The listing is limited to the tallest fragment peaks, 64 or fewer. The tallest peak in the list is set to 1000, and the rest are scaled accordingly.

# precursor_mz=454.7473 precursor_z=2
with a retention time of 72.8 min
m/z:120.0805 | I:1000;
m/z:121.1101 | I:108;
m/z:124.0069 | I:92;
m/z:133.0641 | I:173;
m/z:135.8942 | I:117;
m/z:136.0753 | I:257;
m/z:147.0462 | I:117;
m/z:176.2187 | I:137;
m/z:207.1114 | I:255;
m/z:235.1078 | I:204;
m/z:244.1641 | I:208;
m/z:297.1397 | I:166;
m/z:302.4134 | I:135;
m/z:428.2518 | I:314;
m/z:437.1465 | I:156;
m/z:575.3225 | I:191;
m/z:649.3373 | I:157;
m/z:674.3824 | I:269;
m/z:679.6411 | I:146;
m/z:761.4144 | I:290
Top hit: FSVFPSPK
P(correct): 99%
Modifications: none | Molecular formula: C45H65N9O11 | Theoretical neutral mass: 907.4804 Da | Error: -0.3 ppm | Intensity explained: 61% | Observed mass: 907.480 Da | Termini: one end was not made by the enzyme
Fragment ions: 120.08 -> F immonium | 207.11 -> a(2)+ | 235.11 -> b(2)+ | 244.16 -> y(2)+ | 428.25 -> y(4)+ | 575.32 -> y(5)+ | 674.38 -> y(6)+ | 761.41 -> y(7)+

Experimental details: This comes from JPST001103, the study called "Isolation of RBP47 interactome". The biological source of the sample is Arabidopsis thaliana. Sample conditions: material: leaf; extract: anti-GFP immunoprecipitate, on-bead tryptic digest. Enzymatic digestion was performed using trypsin. Analysis was carried out on LTQ Orbitrap.